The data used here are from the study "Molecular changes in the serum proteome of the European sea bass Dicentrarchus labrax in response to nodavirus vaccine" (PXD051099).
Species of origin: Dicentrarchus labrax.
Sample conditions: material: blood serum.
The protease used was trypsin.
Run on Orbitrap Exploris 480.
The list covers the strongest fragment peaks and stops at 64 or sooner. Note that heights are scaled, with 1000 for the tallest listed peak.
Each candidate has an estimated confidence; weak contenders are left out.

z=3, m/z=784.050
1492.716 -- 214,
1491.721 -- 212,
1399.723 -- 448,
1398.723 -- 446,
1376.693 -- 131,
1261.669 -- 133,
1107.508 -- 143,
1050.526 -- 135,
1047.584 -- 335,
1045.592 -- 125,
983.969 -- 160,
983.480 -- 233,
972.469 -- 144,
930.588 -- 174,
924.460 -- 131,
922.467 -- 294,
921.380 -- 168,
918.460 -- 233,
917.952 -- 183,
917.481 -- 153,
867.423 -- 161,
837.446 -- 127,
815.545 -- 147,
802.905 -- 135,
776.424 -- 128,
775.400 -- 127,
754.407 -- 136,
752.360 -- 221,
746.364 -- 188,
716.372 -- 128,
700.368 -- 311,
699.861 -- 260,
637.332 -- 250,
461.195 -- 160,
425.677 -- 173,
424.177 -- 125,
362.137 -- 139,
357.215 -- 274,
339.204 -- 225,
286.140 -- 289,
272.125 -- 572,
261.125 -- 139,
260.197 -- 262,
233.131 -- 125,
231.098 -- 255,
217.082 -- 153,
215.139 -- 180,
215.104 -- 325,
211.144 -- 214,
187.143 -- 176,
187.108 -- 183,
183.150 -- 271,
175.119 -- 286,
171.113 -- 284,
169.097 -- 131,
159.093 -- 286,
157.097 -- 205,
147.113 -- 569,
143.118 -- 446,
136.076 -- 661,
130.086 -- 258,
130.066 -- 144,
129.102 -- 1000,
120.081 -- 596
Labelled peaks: 147.113: y_1+, 260.197: y_2+, 815.545: y_7+, 1045.592: y_9+, 1261.669: y_11+, 1376.693: y_12+, 1491.721: y_13+, 746.364: y_13++, 802.905: y_14++, 867.423: y_15++, 917.952: y_16++, 983.480: y_17++, 215.104: b_2+, 272.125: b_3+, 129.102: y_1-H2O+, 130.086: y_1-NH3+, 187.108: a_2+, 286.140: int. DGL, 362.137: int. MTE, 918.460: y_16++ isotope, 1492.716: y_13+ isotope
Rank 1: VDGLMTEIDDTDDN[+0.9840]NTKLVLK [90%]; alternatively VDGLMTEIDDTDDNN[+0.9840]TKLVLK [10%]
These differ only in where the modification sits.
Elemental formula: C98H164N24O40S
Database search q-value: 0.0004
Precursor neutral mass: 2349.128 Da